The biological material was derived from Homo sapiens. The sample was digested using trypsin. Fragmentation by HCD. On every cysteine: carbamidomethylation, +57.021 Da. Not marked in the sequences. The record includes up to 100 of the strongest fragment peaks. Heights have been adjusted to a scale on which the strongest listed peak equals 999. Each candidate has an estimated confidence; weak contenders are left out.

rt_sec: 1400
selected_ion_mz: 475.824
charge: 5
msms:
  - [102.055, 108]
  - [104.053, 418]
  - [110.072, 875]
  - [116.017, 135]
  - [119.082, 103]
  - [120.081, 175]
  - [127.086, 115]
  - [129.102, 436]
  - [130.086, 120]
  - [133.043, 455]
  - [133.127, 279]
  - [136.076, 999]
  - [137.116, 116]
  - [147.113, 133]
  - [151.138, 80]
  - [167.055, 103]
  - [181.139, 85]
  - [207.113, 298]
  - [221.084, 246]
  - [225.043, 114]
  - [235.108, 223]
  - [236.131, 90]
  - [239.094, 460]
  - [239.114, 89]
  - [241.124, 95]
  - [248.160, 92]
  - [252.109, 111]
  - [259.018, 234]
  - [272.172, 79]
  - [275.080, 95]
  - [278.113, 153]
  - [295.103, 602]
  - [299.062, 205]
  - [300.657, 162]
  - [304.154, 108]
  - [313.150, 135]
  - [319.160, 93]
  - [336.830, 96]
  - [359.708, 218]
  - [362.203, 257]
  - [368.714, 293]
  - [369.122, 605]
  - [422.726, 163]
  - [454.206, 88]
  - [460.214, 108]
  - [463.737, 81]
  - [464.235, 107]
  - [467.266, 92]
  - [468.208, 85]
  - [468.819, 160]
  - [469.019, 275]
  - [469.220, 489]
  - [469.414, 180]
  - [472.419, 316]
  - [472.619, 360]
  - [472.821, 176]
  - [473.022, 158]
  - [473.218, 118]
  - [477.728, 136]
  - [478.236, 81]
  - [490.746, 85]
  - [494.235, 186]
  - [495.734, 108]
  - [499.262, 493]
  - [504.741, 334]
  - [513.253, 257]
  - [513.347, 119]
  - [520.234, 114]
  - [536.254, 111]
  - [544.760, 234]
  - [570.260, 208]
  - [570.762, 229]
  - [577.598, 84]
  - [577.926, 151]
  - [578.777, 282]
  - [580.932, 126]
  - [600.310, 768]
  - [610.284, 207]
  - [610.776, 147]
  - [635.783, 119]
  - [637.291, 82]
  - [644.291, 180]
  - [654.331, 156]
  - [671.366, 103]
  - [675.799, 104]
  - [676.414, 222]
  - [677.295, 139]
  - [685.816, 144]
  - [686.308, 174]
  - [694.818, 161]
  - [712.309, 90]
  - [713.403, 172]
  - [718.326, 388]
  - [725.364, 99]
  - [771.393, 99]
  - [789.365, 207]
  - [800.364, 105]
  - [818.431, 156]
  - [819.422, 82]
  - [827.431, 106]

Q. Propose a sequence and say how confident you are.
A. {"KKDGSETAHAMMTCNLTHNTK": "99%"}

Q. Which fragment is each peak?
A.
102.06 → immonium E
104.05 → immonium M
110.07 → immonium H
129.10 → b2^2+
130.09 → y1-17
133.04 → immonium C(cam)
147.11 → y1
248.16 → y2
300.66 → y5^2+
362.20 → y3
454.21 → int THNT
469.22 → b9-17^2+
472.42 → prec-17^5+
472.62 → prec-17^5+ isotope
472.82 → prec-17^5+ 2nd isotope
473.02 → prec-17^5+ 3rd isotope
477.73 → b9^2+
494.24 → y8^2+
499.26 → y4
504.74 → b10-17^2+
513.25 → b10^2+
520.23 → y13^3+
536.25 → y9-17^2+
544.76 → y9^2+
570.26 → b11-17^2+
570.76 → b11-17^2+ isotope
577.60 → y15^3+
578.78 → b11^2+
600.31 → y5
610.28 → y10^2+
635.78 → b12-17^2+
644.29 → b12^2+
675.80 → y11^2+
685.82 → b13-18^2+
686.31 → b13-17^2+
694.82 → b13^2+
713.40 → y6
800.36 → b8-17
827.43 → y7

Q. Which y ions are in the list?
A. y1, y2, y3, y4, y5, y6, y7, y8, y9, y10, y11, y13 and y15.

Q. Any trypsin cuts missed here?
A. 2 missed: after K1 and K2.

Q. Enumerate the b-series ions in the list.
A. b2, b9, b10, b11, b12 and b13.

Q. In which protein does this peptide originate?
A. 3'-5' RNA helicase YTHDC2 (YTHDC2, Q9H6S0), residues 104 to 124.